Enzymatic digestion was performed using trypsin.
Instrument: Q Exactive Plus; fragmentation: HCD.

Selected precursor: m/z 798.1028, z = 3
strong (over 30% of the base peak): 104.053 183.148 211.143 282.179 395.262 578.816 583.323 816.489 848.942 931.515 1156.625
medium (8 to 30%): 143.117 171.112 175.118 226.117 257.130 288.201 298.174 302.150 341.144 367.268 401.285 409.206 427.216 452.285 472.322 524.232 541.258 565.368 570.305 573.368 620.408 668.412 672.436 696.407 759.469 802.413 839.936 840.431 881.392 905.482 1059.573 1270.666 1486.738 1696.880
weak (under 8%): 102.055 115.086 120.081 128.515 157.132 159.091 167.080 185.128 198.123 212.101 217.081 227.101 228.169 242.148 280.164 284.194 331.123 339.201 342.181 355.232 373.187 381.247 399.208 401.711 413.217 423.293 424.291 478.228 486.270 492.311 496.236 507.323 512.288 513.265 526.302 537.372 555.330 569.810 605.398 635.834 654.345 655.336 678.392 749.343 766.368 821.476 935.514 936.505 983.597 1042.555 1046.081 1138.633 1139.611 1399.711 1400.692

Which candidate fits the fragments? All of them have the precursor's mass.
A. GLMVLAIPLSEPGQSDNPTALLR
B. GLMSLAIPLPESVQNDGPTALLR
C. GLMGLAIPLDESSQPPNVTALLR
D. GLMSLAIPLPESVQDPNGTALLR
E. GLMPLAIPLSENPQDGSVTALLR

E; GLMPLAIPLSENPQDGSVTALLR. The number of matched b and y ions is 8 for A, 11 for B, 9 for C, 11 for D and 25 for E.

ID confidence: 0.99
Explained peaks: immonium E (102.055); immonium M (104.053); a_2 (143.117); int(LA-28) (157.132); b_2 (171.112); y_1 (175.118); int(PL-28) (183.148); int(LA) (185.128); int(PQ-28) (198.123); int(PL) (211.143); int(NP) (212.101); int(SE) (217.081); int(PQ) (226.117); int(PLS-18) (280.164); int(PLA) (282.179); y_2 (288.201); int(PLS) (298.174); b_3 (302.150); int(SEN) (331.123); int(ENP) (341.144); int(LMP) (342.181); int(PLAI) (395.262); b_4 (399.208); y_3 (401.285); int(MPLA) (413.217); int(PLSE) (427.216); y_4 (472.322); int(PLAIP) (492.311); b_5 (512.288); int(PLSEN) (541.258); a_6 (555.330); y_11-18^2 (569.810); y_11-17^2 (570.305); y_5 (573.368); y_11^2 (578.816); b_6 (583.323); int(PLAIPL) (605.398); y_12^2 (635.834); a_7 (668.412); y_6 (672.436); b_7-18 (678.392); b_7 (696.407); y_7 (759.469); y_8 (816.489); y_16-18^2 (839.936); y_16-17^2 (840.431); y_16^2 (848.942); y_17^2 (905.482); y_9 (931.515); y_10-17 (1042.555); y_10 (1059.573); y_11 (1156.625); y_12 (1270.666); y_13 (1399.711); y_14 (1486.738); y_16 (1696.880)